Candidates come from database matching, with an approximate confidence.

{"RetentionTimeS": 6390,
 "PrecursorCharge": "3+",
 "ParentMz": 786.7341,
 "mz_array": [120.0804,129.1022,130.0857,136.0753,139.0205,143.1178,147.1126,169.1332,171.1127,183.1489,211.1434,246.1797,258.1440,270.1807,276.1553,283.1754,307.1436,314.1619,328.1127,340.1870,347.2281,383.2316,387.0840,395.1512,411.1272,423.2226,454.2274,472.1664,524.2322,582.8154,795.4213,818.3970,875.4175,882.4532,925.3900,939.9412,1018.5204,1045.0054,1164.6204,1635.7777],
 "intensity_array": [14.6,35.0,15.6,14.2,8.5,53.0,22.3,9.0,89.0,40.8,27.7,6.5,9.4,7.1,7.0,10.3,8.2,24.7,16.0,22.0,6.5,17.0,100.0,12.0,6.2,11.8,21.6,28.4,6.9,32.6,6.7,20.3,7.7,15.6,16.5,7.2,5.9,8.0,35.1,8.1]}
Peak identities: y_1 = 147.11 | y_2 = 276.16 | y_3 = 423.22 | y_7 = 795.42 | y_8 = 882.45 | y_11 = 1164.62 | y_11^2+ = 582.82 | y_16 = 1635.78 | y_16^2+ = 818.40 | y_17^2+ = 875.42 | y_18^2+ = 939.94 | y_20^2+ = 1045.01 | b_2 = 171.11 | b_3 = 270.18 | y_1-18 = 129.10 | y_1-17 = 130.09 | y_2-18 = 258.14 | a_2 = 143.12 | int(PL-28) = 183.15 | int(PL) = 211.14 | int(PGK) = 283.18 | int(PLE) = 340.19 | int(PLEN) = 454.23 | int(PDGSD) = 472.17 | imm F = 120.08
Possible sequences:
- AVVPLENPDGSDPGKSGTLTFEK (confident, 99%)
Modified residues: none
Calculated mass: 2357.1751 Da
Mass error: +2.3 ppm
Intensity explained: 68%
Cleavages seen: 11 of 22
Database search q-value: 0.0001
Source protein: chitinase (AFUA_3G07160, A4D9F7)
Peptide ends: one end was not made by the enzyme

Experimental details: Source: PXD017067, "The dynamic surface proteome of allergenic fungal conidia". Conditions of this sample: strain: CEA10; material: resting conidia. The protease here was trypsin. These spectra were measured on Q Exactive.